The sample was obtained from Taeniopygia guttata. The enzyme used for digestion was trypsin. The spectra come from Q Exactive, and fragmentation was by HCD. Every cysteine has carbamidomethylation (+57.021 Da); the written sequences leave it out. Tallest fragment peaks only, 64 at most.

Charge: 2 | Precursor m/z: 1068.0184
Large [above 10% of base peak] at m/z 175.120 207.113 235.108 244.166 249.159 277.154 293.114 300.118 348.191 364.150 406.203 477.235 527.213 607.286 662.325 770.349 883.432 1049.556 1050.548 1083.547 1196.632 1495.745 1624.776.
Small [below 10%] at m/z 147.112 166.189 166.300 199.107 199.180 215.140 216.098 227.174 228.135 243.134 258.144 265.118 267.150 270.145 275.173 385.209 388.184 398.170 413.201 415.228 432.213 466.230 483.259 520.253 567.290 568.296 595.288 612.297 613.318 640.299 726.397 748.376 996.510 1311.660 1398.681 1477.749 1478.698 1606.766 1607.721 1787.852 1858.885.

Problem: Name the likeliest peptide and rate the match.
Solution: LYAYEPSDISLLYSNMQK
Match confidence: near certain

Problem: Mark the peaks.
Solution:
y1 147.112
internal LL-CO 199.180
internal YA-CO 207.113
internal LL 227.174
internal YA 235.108
a2 249.159
y2-NH3 258.144
internal YE-CO 265.118
y2 275.173
b2 277.154
internal YE 293.114
internal PSD 300.118
b3 348.191
internal AYE 364.150
internal YAY 398.170
internal PSDI 413.201
y4 520.253
internal YAYE 527.213
y5 607.286
a5 612.297
internal PSDISL 613.318
b5 640.299
y13^2 748.376
y6 770.349
y7 883.432
y8 996.510
y9 1083.547
y10 1196.632
y11 1311.660
y12 1398.681
y13 1495.745
y14-H2O 1606.766
y14 1624.776
y15 1787.852
y16 1858.885

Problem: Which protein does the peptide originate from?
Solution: Anterior gradient 2, protein disulphide isomerase family member (AGR2, H0YWH6), residues 146 to 163.

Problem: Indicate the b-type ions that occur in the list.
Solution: b2, b3 and b5.